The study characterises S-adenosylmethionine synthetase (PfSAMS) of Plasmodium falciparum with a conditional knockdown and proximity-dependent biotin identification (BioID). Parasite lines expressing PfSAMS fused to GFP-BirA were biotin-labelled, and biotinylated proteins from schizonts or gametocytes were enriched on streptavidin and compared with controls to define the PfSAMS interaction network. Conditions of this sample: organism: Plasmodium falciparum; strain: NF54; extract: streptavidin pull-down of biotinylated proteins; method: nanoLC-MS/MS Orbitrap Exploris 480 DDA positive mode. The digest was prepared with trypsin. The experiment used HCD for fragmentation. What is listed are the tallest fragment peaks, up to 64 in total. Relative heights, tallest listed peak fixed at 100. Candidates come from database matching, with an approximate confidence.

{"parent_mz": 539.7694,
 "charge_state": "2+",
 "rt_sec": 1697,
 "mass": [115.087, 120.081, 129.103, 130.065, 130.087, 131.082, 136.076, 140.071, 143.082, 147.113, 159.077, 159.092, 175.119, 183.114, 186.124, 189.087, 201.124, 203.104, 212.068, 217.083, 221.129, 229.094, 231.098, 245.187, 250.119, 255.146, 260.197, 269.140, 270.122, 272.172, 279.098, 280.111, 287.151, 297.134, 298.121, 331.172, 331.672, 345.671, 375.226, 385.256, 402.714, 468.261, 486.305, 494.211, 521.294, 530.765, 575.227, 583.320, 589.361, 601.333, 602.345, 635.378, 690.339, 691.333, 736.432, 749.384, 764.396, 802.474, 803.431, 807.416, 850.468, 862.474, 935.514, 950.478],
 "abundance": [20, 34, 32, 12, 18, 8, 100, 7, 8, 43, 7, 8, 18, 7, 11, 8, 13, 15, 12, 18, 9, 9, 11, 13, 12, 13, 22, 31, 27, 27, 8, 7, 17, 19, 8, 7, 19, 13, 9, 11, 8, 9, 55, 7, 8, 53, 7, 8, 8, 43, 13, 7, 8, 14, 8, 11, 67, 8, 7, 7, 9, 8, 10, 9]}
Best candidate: QWYDTLPR
ID confidence: secure
Runners-up: none
Modified residues: none
Chemical formula: C50H71N13O14
Monoisotopic mass: 1077.5243 Da
Error: -0.1 ppm
Matched intensity: 46%
Backbone bonds with an ion: 7 of 7
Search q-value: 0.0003
Neutral mass: 1077.524 Da
Peak annotations: y1+ 175.119 | y2+ 272.172 | y3+ 385.256 | y4+ 486.305 | y5+ 601.333 | y6+ 764.396 | y7+ 950.478 | y2-NH3+ 255.146 | y5-H2O+ 583.320 | b2-H2O+ 297.134 | b2-NH3+ 298.121 | b4-H2O+ 575.227 | a2+ 287.151 | precursor-H2O++ 530.765 | int. DT-CO 189.087 | int. DT 217.083 | int. YD 279.098 | imm Y 136.076 | imm W 159.092